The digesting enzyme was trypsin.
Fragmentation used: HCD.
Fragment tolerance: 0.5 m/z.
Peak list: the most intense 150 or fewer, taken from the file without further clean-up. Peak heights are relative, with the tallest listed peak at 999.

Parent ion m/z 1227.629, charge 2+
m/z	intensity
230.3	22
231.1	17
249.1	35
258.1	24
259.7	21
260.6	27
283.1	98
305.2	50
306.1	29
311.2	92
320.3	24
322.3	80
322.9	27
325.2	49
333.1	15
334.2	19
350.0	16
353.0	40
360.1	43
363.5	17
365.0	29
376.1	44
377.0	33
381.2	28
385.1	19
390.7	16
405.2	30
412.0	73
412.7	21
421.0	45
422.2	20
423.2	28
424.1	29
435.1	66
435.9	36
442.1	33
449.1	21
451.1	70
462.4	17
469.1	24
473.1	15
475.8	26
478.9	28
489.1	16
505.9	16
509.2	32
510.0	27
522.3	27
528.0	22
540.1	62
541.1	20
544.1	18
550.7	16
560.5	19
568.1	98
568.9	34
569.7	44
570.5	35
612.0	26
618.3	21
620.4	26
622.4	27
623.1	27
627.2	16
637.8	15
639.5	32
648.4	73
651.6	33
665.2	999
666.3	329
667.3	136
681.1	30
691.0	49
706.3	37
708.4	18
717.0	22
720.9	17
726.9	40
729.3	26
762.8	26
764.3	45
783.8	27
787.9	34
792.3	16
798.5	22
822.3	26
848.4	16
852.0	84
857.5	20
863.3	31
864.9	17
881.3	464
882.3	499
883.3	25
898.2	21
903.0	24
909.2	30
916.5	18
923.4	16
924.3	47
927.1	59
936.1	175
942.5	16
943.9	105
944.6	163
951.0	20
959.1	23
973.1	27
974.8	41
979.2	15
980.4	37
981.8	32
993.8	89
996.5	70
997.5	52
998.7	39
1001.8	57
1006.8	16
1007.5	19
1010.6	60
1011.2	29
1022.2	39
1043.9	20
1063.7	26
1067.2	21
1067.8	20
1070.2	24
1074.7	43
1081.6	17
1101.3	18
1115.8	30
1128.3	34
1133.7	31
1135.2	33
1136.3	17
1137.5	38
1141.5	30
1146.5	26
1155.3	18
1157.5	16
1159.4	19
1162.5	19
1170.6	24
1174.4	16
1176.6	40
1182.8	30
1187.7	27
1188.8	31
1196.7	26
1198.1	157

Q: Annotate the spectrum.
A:
322.3 → y2 +FR
435.1 → y3 +I
881.3 → y7
852.0 → y14^2
943.9 → y16^2 +PS
993.8 → y17^2 +V
311.2 → b2 +YF
412.0 → b3 +T
469.1 → b4 +G
568.1 → b5 +V
451.1 → b4-H2O
283.1 → a2
540.1 → a5
665.2 → y5 or b6

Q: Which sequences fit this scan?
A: YFTGVPSPVKRPEDTDMVIFR (prob. 99%)

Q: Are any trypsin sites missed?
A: No cut occurred after K10, so the count is 1.